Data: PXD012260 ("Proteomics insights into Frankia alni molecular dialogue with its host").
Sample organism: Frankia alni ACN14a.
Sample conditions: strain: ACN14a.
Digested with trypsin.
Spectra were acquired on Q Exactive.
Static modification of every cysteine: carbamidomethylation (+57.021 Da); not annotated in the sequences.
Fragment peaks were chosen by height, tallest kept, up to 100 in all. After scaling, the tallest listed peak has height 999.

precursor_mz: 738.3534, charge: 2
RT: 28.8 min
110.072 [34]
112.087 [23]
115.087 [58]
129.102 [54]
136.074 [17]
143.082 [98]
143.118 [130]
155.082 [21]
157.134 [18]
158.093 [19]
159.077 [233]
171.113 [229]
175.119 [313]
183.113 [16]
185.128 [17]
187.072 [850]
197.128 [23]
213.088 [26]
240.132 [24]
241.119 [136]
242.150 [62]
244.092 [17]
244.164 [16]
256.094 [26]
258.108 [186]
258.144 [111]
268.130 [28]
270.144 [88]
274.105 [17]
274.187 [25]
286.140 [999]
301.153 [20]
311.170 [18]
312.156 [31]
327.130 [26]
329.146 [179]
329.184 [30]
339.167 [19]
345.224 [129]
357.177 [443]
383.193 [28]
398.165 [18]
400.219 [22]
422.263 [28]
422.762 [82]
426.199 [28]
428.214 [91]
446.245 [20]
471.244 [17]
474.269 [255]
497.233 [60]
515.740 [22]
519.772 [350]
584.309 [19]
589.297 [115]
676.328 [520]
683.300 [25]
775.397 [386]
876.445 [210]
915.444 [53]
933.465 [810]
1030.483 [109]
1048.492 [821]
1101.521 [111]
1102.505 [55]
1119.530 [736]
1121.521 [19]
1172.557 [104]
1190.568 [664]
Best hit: DAVAADGTVSDEAVR, probability 99%
Monoisotopic mass: 1474.6900 Da; Share of listed intensity explained: 86%; Cleavages seen: 13 of 14; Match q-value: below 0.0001; Protein match: NADPH-dependent FMN reductase (FRAAL5564, Q0REB3); Location: 152-166; Protein's organism: Frankia alni; Observed mass: 1474.692 Da; Residues whose order the peaks leave open: D1-A2
Marked peaks:
- b3, 286.140
- b2, 187.072
- y10, 1048.492
- y9, 933.465
- y11, 1119.530
- y12, 1190.568
- y6, 676.328
- b4, 357.177
- y7, 775.397
- y1, 175.119
- y4, 474.269
- a2, 159.077
- internal AV, 171.113
- y8, 876.445
- internal AAD, 258.108
- internal AV-CO, 143.118
- y3, 345.224
- y5, 589.297
- y11-H2O, 1101.521
- a3, 258.144
- y10-H2O, 1030.483
- y12-H2O, 1172.557
- internal AA, 143.082
- b5, 428.214
- internal AVA, 242.150
- internal AA-CO, 115.087
- y11-NH3, 1102.505
- a4, 329.184
- b3-H2O, 268.130
- internal DGT-H2O, 256.094
- y2, 274.187
- b8-H2O, 683.300
- imm R-NH3, 112.087
- y10-H2O 2+, 515.740
- a5, 400.219
- y1-NH3, 158.093
- b4-H2O, 339.167
- internal ADG, 244.092
- internal DGT, 274.105